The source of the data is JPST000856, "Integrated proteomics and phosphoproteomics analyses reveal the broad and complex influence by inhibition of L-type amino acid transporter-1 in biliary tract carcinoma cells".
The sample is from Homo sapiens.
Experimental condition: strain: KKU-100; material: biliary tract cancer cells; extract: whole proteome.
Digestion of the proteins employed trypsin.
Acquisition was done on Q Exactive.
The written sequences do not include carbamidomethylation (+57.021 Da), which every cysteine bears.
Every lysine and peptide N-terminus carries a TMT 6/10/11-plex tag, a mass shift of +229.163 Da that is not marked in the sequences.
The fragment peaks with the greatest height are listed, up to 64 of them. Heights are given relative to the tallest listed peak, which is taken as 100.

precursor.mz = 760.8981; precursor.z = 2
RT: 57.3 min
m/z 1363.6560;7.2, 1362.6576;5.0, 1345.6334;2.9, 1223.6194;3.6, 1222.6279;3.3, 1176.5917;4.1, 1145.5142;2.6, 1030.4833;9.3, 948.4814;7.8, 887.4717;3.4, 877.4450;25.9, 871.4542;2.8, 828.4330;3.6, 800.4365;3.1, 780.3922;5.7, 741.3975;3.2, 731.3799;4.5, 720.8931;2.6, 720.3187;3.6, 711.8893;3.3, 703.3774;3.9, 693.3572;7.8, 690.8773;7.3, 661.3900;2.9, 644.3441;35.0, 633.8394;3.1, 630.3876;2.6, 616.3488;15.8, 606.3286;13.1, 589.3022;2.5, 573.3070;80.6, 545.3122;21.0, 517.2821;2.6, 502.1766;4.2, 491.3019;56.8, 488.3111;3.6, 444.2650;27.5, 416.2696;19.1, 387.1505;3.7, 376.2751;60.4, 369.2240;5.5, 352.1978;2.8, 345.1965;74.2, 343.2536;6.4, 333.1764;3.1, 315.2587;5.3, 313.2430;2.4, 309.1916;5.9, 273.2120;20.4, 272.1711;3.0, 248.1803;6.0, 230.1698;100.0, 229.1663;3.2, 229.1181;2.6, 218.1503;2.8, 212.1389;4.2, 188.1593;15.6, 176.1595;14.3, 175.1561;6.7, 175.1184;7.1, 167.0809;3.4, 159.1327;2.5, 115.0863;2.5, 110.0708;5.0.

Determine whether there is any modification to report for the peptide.
The answer is yes: deamidation on N8.

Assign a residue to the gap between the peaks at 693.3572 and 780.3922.
The residue matching the gap of 87.0350 is serine (S), residue mass 87.0320.

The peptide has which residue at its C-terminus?
Lysine [K].

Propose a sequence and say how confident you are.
{"DVEAPSSN[+0.9840]DK": "99%"}

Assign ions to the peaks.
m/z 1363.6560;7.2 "unassigned", 1362.6576;5.0 "unassigned", 1345.6334;2.9 "unassigned", 1223.6194;3.6 "unassigned", 1222.6279;3.3 "unassigned", 1176.5917;4.1 "y9", 1145.5142;2.6 "b9", 1030.4833;9.3 "b8", 948.4814;7.8 "y7", 887.4717;3.4 "unassigned", 877.4450;25.9 "y6", 871.4542;2.8 "unassigned", 828.4330;3.6 "b6", 800.4365;3.1 "a6", 780.3922;5.7 "y5", 741.3975;3.2 "b5", 731.3799;4.5 "unassigned", 720.8931;2.6 "unassigned", 720.3187;3.6 "unassigned", 711.8893;3.3 "unassigned", 703.3774;3.9 "unassigned", 693.3572;7.8 "y4", 690.8773;7.3 "unassigned", 661.3900;2.9 "unassigned", 644.3441;35.0 "b4", 633.8394;3.1 "unassigned", 630.3876;2.6 "unassigned", 616.3488;15.8 "a4", 606.3286;13.1 "y3", 589.3022;2.5 "y3-NH3", 573.3070;80.6 "b3", 545.3122;21.0 "a3", 517.2821;2.6 "unassigned", 502.1766;4.2 "internal PSSN[+0.9840]D", 491.3019;56.8 "y2", 488.3111;3.6 "unassigned", 444.2650;27.5 "b2", 416.2696;19.1 "a2", 387.1505;3.7 "internal PSSN[+0.9840]", 376.2751;60.4 "y1", 369.2240;5.5 "unassigned", 352.1978;2.8 "unassigned", 345.1965;74.2 "b1", 343.2536;6.4 "unassigned", 333.1764;3.1 "unassigned", 315.2587;5.3 "unassigned", 313.2430;2.4 "unassigned", 309.1916;5.9 "unassigned", 273.2120;20.4 "unassigned", 272.1711;3.0 "unassigned", 248.1803;6.0 "unassigned", 230.1698;100.0 "cleaved tag", 229.1663;3.2 "unassigned", 229.1181;2.6 "internal VE", 218.1503;2.8 "unassigned", 212.1389;4.2 "unassigned", 188.1593;15.6 "unassigned", 176.1595;14.3 "unassigned", 175.1561;6.7 "unassigned", 175.1184;7.1 "unassigned", 167.0809;3.4 "unassigned", 159.1327;2.5 "unassigned", 115.0863;2.5 "unassigned", 110.0708;5.0 "unassigned".

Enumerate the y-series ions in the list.
y1, y2, y3, y4, y5, y6, y7 and y9.